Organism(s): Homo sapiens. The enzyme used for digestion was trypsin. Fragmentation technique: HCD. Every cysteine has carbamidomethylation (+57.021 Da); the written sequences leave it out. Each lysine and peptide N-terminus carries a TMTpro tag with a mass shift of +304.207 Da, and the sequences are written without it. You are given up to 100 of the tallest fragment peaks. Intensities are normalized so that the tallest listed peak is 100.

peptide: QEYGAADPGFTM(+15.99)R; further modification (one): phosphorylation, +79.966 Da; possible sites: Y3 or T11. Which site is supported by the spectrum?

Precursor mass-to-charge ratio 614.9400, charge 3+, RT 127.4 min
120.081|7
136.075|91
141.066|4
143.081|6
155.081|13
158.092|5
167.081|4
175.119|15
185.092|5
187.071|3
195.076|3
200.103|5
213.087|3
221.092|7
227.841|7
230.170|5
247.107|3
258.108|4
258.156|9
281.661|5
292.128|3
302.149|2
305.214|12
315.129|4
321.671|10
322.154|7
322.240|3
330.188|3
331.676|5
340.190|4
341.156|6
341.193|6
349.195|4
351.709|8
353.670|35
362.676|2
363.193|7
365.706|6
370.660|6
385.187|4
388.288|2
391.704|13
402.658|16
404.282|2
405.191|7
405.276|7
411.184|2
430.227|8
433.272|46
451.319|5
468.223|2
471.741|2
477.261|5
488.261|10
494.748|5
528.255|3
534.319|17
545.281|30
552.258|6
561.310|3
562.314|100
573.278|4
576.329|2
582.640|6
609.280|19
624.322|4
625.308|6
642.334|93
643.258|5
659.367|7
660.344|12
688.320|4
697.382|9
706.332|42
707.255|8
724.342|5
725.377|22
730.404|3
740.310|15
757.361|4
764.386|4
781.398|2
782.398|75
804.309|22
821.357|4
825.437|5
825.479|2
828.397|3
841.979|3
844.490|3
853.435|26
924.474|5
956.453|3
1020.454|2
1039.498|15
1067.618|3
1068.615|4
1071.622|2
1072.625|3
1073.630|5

b3 at 725.377, b4 at 782.398 and b5 at 853.435: consistent with T11, not with Y3. With the modification at T11, the peptide reads QEYGAADPGFT(+79.97)M(+15.99)R.

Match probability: 0.99
Peak annotations: 120.081 [F immonium]; 136.075 [Y immonium]; 143.081 [int(AA)]; 155.081 [int(PG)]; 158.092 [y1-NH3]; 175.119 [y1]; 185.092 [int(DP-CO)]; 187.071 [int(AD)]; 200.103 [int(GAA)]; 213.087 [int(DP)]; 221.092 [int(YG)]; 258.108 [int(AAD)]; 258.156 [y2-CH4SO]; 292.128 [int(YGA)]; 302.149 [int(PGF)]; 305.214 [tag ion]; 315.129 [int(GAAD)]; 322.154 [y2]; 353.670 [y6-H3PO4^2+]; 370.660 [y6-CH4SO^2+]; 402.658 [y6^2+]; 405.191 [y3-H3PO4]; 405.276 [a1]; 411.184 [y7-H3PO4^2+]; 433.272 [b1]; 534.319 [a2]; 552.258 [y4-H3PO4]; 562.314 [b2]; 609.280 [y5-H3PO4]; 643.258 [y5-CH4SO]; 697.382 [a3]; 706.332 [y6-H3PO4]; 707.255 [y5]; 725.377 [b3]; 740.310 [y6-CH4SO]; 764.386 [b4-H2O]; 782.398 [b4]; 804.309 [y6]; 821.357 [y7-H3PO4]; 825.437 [a5]; 853.435 [b5]; 924.474 [b6]; 1020.454 [y10-H3PO4]; 1039.498 [b7]